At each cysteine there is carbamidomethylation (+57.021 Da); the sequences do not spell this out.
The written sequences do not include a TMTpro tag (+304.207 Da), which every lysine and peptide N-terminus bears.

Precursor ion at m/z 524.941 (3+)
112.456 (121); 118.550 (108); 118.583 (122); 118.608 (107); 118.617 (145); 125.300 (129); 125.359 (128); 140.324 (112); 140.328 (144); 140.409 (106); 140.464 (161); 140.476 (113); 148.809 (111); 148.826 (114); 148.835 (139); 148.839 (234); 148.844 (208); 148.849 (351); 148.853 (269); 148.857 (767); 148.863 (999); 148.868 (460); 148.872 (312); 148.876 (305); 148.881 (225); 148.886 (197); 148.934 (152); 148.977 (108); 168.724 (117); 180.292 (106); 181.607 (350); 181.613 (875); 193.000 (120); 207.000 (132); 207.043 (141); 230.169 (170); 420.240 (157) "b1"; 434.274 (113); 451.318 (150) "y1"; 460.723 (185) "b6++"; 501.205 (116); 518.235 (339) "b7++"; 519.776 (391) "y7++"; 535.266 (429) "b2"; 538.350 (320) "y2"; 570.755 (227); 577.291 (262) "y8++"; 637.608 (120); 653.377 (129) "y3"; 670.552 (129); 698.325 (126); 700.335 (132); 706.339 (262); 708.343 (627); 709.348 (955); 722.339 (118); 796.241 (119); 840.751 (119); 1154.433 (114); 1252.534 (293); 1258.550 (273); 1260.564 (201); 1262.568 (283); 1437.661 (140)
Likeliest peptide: DDGRGDDSK
Confidence in the match: 98%
Molecular formula: C51[13C]14H107N15[15N]4O25
Calculated mass: 1571.8037 Da
Bonds covered: 5 of 8
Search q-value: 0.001
Taxon: Homo sapiens
Stretches of unproven order: G3-D6

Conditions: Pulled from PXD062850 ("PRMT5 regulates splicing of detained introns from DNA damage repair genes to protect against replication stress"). organism=Homo sapiens. Proteins were digested with trypsin. Instrument: Orbitrap Eclipse, HCD.